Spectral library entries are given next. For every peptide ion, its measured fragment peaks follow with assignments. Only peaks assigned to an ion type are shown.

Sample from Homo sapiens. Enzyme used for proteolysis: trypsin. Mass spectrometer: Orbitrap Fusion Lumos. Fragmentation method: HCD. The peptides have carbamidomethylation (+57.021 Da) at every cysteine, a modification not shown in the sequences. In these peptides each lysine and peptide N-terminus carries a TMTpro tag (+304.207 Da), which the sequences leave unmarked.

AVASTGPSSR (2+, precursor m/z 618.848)
175.12 | 592 "y1"
245.12 | 195 "y2-NH3"
305.21 | 251 "tag ion"
348.26 | 240 "a1"
376.25 | 699 "b1"
429.21 | 339 "y4-NH3"
446.24 | 165 "y4"
475.32 | 622 "b2"
486.23 | 388 "y5-NH3"
503.26 | 280 "y5"
546.36 | 575 "b3"
609.84 | 672 "precursor-H2O++"
633.39 | 300 "b4"
691.34 | 324 "y7"
716.43 | 186 "b5-H2O"
734.44 | 336 "b5"
762.37 | 640 "y8"
773.45 | 175 "b6-H2O"
791.46 | 708 "b6"
861.44 | 1000 "y9"
Match confidence: 99%

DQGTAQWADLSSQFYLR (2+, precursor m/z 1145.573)
175.12 | 333 "y1"
305.21 | 159 "tag ion"
420.24 | 795 "b1"
598.34 | 122 "y4"
605.32 | 141 "b3"
706.37 | 189 "b4"
726.39 | 131 "y5"
777.41 | 264 "b5"
813.43 | 139 "y6"
905.46 | 532 "b6"
1013.54 | 1000 "y8"
1091.54 | 241 "b7"
1128.56 | 275 "y9"
1137.07 | 236 "precursor-NH3++"
1199.60 | 216 "y10"
1200.61 | 253 "y10 M+1"
1277.61 | 336 "b9"
1385.68 | 275 "y11"
1386.69 | 419 "y11 M+1"
1390.68 | 148 "b10"
1584.80 | 115 "y13"
1853.89 | 196 "y16-NH3"
Match confidence: 99%

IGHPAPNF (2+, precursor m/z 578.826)
110.07 | 135 "immonium H"
263.10 | 122 "y2-NH3"
280.13 | 326 "y2"
360.16 | 209 "y3-NH3"
377.18 | 1000 "y3"
390.30 | 125 "a1"
390.74 | 149 "b5++"
418.30 | 529 "b1"
475.32 | 505 "b2"
584.38 | 317 "a3"
612.38 | 922 "b3"
780.47 | 182 "b5"
Match confidence: 98%